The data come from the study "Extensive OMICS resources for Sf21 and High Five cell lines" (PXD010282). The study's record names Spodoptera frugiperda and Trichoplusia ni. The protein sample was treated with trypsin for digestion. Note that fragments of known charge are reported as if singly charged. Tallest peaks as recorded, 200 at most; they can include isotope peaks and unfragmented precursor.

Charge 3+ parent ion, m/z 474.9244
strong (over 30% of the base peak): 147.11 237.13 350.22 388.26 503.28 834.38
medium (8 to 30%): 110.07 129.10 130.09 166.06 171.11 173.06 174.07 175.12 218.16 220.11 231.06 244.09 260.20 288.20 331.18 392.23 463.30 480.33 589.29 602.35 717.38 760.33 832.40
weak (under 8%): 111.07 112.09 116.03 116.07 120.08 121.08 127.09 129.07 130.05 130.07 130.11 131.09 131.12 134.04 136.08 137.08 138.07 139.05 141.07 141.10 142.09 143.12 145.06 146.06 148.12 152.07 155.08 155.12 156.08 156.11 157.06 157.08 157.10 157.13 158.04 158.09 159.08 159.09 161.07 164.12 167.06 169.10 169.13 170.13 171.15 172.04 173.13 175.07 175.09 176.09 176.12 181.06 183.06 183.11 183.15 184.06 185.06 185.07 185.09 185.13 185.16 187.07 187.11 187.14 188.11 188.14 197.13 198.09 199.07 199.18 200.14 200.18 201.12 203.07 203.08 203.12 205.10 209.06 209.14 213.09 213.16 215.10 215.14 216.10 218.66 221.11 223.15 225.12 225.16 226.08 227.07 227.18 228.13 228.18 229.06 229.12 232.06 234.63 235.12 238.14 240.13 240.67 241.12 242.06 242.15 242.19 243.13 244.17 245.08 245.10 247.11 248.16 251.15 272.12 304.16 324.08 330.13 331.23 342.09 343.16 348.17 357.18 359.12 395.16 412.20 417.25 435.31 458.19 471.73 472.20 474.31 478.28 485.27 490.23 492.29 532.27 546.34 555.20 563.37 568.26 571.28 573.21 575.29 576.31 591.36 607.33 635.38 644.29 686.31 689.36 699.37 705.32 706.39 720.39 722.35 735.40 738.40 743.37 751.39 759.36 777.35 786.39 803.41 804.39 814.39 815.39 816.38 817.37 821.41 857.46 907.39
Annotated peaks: 147.11 y1+; 260.20 y2+; 331.23 y3+; 388.26 y4+; 503.28 y5+; 602.35 y6+; 717.38 y7+; 832.40 y8+; 237.13 b2+; 350.22 b3+; 463.30 b4+; 591.36 b5+; 706.39 b6+; 821.41 b7+; 129.10 y1-H2O+; 130.09 y1-NH3+; 242.19 y2-H2O+; 485.27 y5-H2O+; 699.37 y7-H2O+; 814.39 y8-H2O+; 471.73 y9-H2O++; 689.36 b6-NH3+; 803.41 b7-H2O+; 804.39 b7-NH3+; 209.14 a2+; 435.31 a4+; 563.37 a5+; 129.07 int. GA; 145.06 int. DG-CO; 157.13 int. AL-CO; 173.06 int. DG; 185.13 int. AL; 187.11 int. DV-CO; 199.18 int. LL-CO; 203.07 int. N(+0.98)D-CO; 215.10 int. DV; 216.10 int. QN(+0.98)-CO; 223.15 int. HL-CO; 227.18 int. LL; 231.06 int. N(+0.98)D; 242.15 int. LQ; 244.09 int. QN(+0.98); 251.15 int. HL; 272.12 int. VDG; 343.16 int. VDGA; 357.18 int. LQN(+0.98); 359.12 int. QN(+0.98)D; 458.19 int. QN(+0.98)DV; 472.20 int. LQN(+0.98)D; 492.29 int. HLLQ; 110.07 H immonium; 111.07 H immonium iso1; 131.09 y1-NH3+ iso1; 148.12 y1+ iso1; 188.11 int. DV-CO iso1; 200.18 int. LL-CO iso1; 228.18 int. LL iso1; 232.06 int. N(+0.98)D iso1; 238.14 b2+ iso1; 245.10 int. QN(+0.98) iso1
Best match: VHLLQN(+0.98)DVDGALK [99%]
Modifications: deamidation on N6; Elemental formula: C62H103N17O21; Theoretical neutral mass: 1421.7514 Da; Precursor error: -0.1 ppm; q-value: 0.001; From protein: Leucine-rich PPR motif-containing protein, mitochondrial (LOC118265583, A0A9R0EHS7); Residues: 826-838; Organism: Spodoptera frugiperda